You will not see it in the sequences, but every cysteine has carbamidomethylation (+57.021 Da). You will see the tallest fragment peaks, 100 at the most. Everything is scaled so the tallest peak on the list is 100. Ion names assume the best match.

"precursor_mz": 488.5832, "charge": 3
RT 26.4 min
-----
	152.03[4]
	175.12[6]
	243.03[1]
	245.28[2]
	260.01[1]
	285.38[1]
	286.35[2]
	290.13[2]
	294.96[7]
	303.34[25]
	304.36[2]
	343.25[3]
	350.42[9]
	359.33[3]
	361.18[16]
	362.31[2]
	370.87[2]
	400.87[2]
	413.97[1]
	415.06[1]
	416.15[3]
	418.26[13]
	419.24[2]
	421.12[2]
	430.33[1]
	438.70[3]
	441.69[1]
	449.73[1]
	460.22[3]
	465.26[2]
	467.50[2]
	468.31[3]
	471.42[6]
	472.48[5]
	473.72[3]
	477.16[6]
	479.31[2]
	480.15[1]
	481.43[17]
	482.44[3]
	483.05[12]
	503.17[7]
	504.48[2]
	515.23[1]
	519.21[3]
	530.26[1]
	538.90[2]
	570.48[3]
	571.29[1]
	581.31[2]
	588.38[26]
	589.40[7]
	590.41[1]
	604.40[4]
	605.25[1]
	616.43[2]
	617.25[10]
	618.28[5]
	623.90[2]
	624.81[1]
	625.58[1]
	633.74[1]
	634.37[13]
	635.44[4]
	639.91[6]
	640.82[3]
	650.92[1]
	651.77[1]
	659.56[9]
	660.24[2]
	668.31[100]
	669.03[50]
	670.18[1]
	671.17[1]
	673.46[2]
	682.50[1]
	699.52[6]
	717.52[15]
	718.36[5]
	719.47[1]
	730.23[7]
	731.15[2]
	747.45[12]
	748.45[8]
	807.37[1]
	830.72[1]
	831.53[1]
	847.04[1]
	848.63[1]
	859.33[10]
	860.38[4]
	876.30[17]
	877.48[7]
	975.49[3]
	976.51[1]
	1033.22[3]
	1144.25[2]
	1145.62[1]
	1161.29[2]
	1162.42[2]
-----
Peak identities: y2 +RK 303.34 | y3 +D 418.26 | y4++ +A 245.28 | y5 +V 588.38 | y5++ 294.96 | y6 +E 717.52 | y6++ 359.33 | y8++ +ML 481.43 | y10++ +MD 604.40 | y11++ +A 639.91 | y12++ +G 668.31 | b5 503.17 | b6 +M 634.37 | b7 +L 747.45 | b8 +E 876.30 | b8++ 438.70 | b9 +V 975.49 | y4-H2O 471.42 | y5-H2O 570.48 | y6-H2O++ 350.42 | b6-NH3 617.25 | b8-NH3 859.33 | b12++ or y12-H2O++ 659.56 | prec-H2O+++ 483.05 | y3 iso1 419.24 | y5-H2O iso1 571.29 | y5 iso1 589.40 | b6-NH3 iso1 618.28 | b6 iso1 635.44 | y6 iso1 718.36 | b8-NH3 iso1 860.38 | b8 iso1 877.48 | b9 iso1 976.51
Likeliest peptide: KGAMDMLEVADRK (prob. 99%)
Modifications: none | Chemical formula: C60H106N18O20S2 | Theoretical neutral mass: 1462.7272 Da | Precursor mass error: +0.4 ppm | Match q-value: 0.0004 | Protein match: R-phenyllactate dehydratase subunit alpha (fldB, A0A136WE19) | Protein positions: 67-79 | Taxon: Anaerotignum neopropionicum | Order not fixed by the main ion series: M4-D5, R12-K13

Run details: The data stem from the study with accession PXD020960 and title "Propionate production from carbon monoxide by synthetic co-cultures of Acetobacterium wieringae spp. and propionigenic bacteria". The study covers Acetobacterium wieringae and Anaerotignum neopropionicum DSM 3847. The sample: strain: Acetobacterium wieringae strain JM + Anaerotignum neopropionicum DSM 3847; material: cell pellet; treatment: carbon monoxide with 20 mM acetate; medium: basal medium with 1 mM formate, 0.1 g/L yeast extract, 20 mM acetate, CO/N2/CO2 (50:30:20) headspace; time: day 15; extract: SDS lysate, in-gel trypsin digest; fraction: gel slice 1. Digestion: trypsin. Note that the data were acquired on LTQ Orbitrap with CID fragmentation. Fragments were measured at unit resolution, so match them within 0.5 m/z.